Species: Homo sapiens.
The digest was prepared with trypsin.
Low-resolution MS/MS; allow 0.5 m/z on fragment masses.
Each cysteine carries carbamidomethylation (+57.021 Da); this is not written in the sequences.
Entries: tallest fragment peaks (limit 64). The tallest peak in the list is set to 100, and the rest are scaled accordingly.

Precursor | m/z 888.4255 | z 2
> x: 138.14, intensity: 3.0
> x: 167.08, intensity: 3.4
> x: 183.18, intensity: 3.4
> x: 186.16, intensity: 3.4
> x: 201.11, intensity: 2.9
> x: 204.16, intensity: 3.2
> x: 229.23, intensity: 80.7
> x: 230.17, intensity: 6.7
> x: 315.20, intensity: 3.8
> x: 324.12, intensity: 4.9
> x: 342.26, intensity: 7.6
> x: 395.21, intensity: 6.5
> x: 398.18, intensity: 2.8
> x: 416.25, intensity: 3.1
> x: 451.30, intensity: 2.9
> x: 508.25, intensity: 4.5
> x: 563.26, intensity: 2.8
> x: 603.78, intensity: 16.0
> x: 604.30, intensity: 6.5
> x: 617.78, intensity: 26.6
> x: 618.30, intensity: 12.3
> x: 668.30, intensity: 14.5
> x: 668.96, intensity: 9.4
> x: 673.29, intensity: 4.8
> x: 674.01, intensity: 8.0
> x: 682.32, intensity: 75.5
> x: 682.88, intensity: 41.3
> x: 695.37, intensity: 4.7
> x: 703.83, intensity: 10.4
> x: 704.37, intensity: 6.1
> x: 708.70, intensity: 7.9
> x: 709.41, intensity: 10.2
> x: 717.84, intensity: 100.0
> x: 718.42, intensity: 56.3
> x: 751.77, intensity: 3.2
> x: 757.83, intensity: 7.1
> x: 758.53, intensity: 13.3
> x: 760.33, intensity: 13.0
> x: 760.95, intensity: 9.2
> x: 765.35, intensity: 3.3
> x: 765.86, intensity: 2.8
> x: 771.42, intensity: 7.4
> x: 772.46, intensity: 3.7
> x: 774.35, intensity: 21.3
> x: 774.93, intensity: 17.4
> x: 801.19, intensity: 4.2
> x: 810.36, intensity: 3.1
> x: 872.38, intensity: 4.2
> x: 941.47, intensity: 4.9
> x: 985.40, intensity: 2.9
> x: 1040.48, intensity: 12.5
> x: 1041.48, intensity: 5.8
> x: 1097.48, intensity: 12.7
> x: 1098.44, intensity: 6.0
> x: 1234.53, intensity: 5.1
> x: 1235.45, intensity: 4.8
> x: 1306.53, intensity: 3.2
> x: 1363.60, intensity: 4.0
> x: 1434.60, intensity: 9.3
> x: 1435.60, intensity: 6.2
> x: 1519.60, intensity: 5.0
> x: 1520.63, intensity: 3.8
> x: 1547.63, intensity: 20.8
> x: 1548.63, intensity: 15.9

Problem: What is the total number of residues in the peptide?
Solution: 16 residues.

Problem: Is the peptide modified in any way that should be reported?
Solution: No, there is none to report.

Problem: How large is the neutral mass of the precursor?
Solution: The calculation (m/z − 1.00728) × 2 returns 1774.836 Da.

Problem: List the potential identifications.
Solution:
* KGETFSCMVGHEALPL | 99%

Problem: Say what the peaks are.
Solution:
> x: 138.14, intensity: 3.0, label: ?
> x: 167.08, intensity: 3.4, label: ?
> x: 183.18, intensity: 3.4, label: ?
> x: 186.16, intensity: 3.4, label: b2
> x: 201.11, intensity: 2.9, label: ?
> x: 204.16, intensity: 3.2, label: ?
> x: 229.23, intensity: 80.7, label: y2
> x: 230.17, intensity: 6.7, label: ?
> x: 315.20, intensity: 3.8, label: b3
> x: 324.12, intensity: 4.9, label: ?
> x: 342.26, intensity: 7.6, label: y3
> x: 395.21, intensity: 6.5, label: y4-H2O
> x: 398.18, intensity: 2.8, label: b4-H2O
> x: 416.25, intensity: 3.1, label: b4
> x: 451.30, intensity: 2.9, label: ?
> x: 508.25, intensity: 4.5, label: ?
> x: 563.26, intensity: 2.8, label: b5
> x: 603.78, intensity: 16.0, label: ?
> x: 604.30, intensity: 6.5, label: ?
> x: 617.78, intensity: 26.6, label: b11^2
> x: 618.30, intensity: 12.3, label: ?
> x: 668.30, intensity: 14.5, label: ?
> x: 668.96, intensity: 9.4, label: ?
> x: 673.29, intensity: 4.8, label: ?
> x: 674.01, intensity: 8.0, label: ?
> x: 682.32, intensity: 75.5, label: b12^2
> x: 682.88, intensity: 41.3, label: ?
> x: 695.37, intensity: 4.7, label: ?
> x: 703.83, intensity: 10.4, label: ?
> x: 704.37, intensity: 6.1, label: ?
> x: 708.70, intensity: 7.9, label: ?
> x: 709.41, intensity: 10.2, label: ?
> x: 717.84, intensity: 100.0, label: b13^2
> x: 718.42, intensity: 56.3, label: ?
> x: 751.77, intensity: 3.2, label: ?
> x: 757.83, intensity: 7.1, label: ?
> x: 758.53, intensity: 13.3, label: ?
> x: 760.33, intensity: 13.0, label: ?
> x: 760.95, intensity: 9.2, label: ?
> x: 765.35, intensity: 3.3, label: ?
> x: 765.86, intensity: 2.8, label: ?
> x: 771.42, intensity: 7.4, label: ?
> x: 772.46, intensity: 3.7, label: ?
> x: 774.35, intensity: 21.3, label: b14^2
> x: 774.93, intensity: 17.4, label: ?
> x: 801.19, intensity: 4.2, label: ?
> x: 810.36, intensity: 3.1, label: b7
> x: 872.38, intensity: 4.2, label: ?
> x: 941.47, intensity: 4.9, label: b8
> x: 985.40, intensity: 2.9, label: ?
> x: 1040.48, intensity: 12.5, label: b9
> x: 1041.48, intensity: 5.8, label: b9+i
> x: 1097.48, intensity: 12.7, label: b10
> x: 1098.44, intensity: 6.0, label: b10+i
> x: 1234.53, intensity: 5.1, label: b11
> x: 1235.45, intensity: 4.8, label: b11+i
> x: 1306.53, intensity: 3.2, label: ?
> x: 1363.60, intensity: 4.0, label: b12
> x: 1434.60, intensity: 9.3, label: b13
> x: 1435.60, intensity: 6.2, label: b13+i
> x: 1519.60, intensity: 5.0, label: ?
> x: 1520.63, intensity: 3.8, label: ?
> x: 1547.63, intensity: 20.8, label: b14
> x: 1548.63, intensity: 15.9, label: b14+i